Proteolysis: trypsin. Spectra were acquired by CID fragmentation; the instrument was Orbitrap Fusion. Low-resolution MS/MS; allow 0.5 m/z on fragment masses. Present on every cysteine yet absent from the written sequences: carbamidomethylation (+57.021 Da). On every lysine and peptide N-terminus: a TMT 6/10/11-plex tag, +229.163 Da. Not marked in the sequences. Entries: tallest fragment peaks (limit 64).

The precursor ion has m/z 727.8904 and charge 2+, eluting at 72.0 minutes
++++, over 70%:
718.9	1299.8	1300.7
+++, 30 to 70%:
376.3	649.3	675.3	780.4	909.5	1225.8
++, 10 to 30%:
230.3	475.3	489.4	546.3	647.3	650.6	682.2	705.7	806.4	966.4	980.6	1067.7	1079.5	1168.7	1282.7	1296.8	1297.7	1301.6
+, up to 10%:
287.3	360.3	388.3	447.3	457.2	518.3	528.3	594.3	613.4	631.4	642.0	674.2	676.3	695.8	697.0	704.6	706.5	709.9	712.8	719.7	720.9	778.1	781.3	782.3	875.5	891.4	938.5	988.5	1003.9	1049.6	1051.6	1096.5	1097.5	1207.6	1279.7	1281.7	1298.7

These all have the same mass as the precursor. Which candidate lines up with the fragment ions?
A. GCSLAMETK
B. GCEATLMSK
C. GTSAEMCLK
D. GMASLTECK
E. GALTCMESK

Choice C, GTSAEMCLK. In terms of matched b and y ions, the counts are 7 for A, 7 for B, 16 for C, 6 for D and 5 for E.

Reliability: near certain
Assigned peaks: 287.3 b1 | 360.3 a2 | 376.3 y1 | 388.3 b2 | 447.3 a3 | 475.3 b3 | 489.4 y2 | 518.3 a4 | 528.3 b4-H2O | 546.3 b4 | 631.4 y3-H2O | 647.3 a5 | 649.3 y3 | 675.3 b5 | 676.3 b5 isotope | 718.9 p-H2O^2+ | 780.4 y4 | 781.3 y4 isotope | 806.4 b6 | 891.4 y5-H2O | 909.5 y5 | 938.5 a7 | 966.4 b7 | 980.6 y6 | 1049.6 y7-H2O | 1067.7 y7 | 1079.5 b8 | 1168.7 y8